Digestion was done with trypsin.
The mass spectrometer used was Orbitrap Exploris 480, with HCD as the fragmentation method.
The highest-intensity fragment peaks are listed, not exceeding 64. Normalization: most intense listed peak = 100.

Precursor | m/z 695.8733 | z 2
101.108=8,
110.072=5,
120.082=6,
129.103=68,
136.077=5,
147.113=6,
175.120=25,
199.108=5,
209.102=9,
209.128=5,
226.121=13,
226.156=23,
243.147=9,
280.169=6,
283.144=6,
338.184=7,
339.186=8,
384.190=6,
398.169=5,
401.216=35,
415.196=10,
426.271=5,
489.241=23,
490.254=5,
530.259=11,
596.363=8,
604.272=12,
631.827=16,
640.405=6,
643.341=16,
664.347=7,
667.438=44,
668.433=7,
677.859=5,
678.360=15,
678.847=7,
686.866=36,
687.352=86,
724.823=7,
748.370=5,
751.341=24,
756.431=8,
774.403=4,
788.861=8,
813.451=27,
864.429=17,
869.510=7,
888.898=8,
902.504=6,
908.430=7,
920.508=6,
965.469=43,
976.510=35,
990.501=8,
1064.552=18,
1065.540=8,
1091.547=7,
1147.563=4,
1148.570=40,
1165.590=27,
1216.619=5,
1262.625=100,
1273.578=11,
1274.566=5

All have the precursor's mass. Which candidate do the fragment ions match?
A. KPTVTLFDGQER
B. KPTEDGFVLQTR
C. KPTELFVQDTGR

Pick A, KPTVTLFDGQER.

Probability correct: 0.99
Fragment ions:
687.352	precursor-NH3(2+)
965.469	y_8
1148.570	y_10-NH3
686.866	precursor-H2O(2+)
1165.590	y_10
175.120	y_1
751.341	y_6
226.156	b_2
489.241	y_4
1064.552	y_9
864.429	y_7
631.827	y_11(2+)
604.272	y_5
415.196	y_3-NH3
101.108	a_1
902.504	b_8
120.082	immonium F
640.405	b_6
199.108	int PT
1216.619	b_11
209.128	b_2-NH3
426.271	b_4
Probably co-isolated: KNGDYGLLEPER/2 at m/z 695.86, with b_2 243.147, y_3 401.216, y_4 530.259, y_5 643.341, b_7 748.370, y_6 756.431, y_7 813.451, y_8 976.510, b_9 990.501, y_9 1091.547